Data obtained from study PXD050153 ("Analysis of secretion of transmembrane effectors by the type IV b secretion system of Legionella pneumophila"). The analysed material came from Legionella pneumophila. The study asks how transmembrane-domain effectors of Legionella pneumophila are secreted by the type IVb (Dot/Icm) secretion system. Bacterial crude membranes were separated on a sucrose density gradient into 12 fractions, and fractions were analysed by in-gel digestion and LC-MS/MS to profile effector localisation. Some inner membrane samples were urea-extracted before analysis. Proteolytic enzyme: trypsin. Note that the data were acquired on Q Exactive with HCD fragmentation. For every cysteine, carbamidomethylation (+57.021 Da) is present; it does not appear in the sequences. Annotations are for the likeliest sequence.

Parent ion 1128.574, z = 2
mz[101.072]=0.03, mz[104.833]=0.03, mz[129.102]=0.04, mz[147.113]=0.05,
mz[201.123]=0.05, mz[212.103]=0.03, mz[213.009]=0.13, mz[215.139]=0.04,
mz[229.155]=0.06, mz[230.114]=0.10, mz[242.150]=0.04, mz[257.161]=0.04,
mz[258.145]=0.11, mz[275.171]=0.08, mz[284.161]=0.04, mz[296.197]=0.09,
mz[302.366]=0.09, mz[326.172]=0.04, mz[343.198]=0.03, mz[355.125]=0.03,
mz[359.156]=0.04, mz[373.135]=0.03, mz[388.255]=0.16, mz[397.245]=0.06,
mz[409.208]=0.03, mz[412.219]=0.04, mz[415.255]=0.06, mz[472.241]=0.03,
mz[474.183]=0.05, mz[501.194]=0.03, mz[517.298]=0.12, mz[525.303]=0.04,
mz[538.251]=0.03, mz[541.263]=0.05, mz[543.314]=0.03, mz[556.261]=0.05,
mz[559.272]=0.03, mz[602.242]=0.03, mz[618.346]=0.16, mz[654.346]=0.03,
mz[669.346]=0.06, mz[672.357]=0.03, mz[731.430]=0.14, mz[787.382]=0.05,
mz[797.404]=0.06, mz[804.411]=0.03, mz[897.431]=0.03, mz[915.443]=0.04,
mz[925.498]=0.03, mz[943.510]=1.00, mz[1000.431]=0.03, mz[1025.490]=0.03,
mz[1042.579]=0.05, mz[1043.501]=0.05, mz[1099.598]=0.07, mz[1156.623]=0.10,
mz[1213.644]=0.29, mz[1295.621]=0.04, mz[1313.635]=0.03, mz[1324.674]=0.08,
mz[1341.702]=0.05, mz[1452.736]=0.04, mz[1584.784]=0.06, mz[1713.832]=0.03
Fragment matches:
* 147.113 = y1 +K
* 275.171 = y2 +Q
* 388.255 = y3 +L
* 517.298 = y4 +E
* 618.346 = y5 +T
* 731.430 = y6 +L
* 943.510 = y8 +PD
* 1042.579 = y9 +V
* 1099.598 = y10 +G
* 1156.623 = y11 +G
* 1213.644 = y12 +G
* 1341.702 = y13 +Q
* 1584.784 = y15 +DQ
* 1713.832 = y16 +E
* 201.123 = b2 +LS
* 415.255 = b4 +IT
* 543.314 = b5 +Q
* 672.357 = b6 +E
* 787.382 = b7 +D
* 915.443 = b8 +Q
* 1043.501 = b9 +Q
* 1313.635 = b13
* 129.102 = y1-H2O
* 257.161 = y2-H2O
* 258.145 = y2-NH3
* 925.498 = y8-H2O
* 1324.674 = y13-NH3
* 1452.736 = y14-NH3
* 296.197 = b3-H2O
* 397.245 = b4-H2O
* 525.303 = b5-H2O
* 654.346 = b6-H2O
* 897.431 = b8-H2O
* 1025.490 = b9-H2O
* 1295.621 = b13-H2O
* 212.103 = TQ-H2O internal
* 215.139 = IT internal
* 230.114 = TQ internal
* 242.150 = LQ internal
* 326.172 = PDL internal
* 343.198 = ITQ internal
* 355.125 = QED-H2O internal
* 359.156 = TQE internal
* 373.135 = QED internal
* 472.241 = ITQE internal
* 474.183 = TQED internal
* 501.194 = QEDQ internal
* 556.261 = PDLTE internal
* 669.346 = PDLTEL internal
* 101.072 = immonium Q
Likeliest peptide: LSITQEDQQGGGVPDLTELQK (0.99)
Formula: C95H158N26O37; Precursor neutral mass: 2255.133 Da; Stretches of unproven order: L1-S2, I3-T4, P14-D15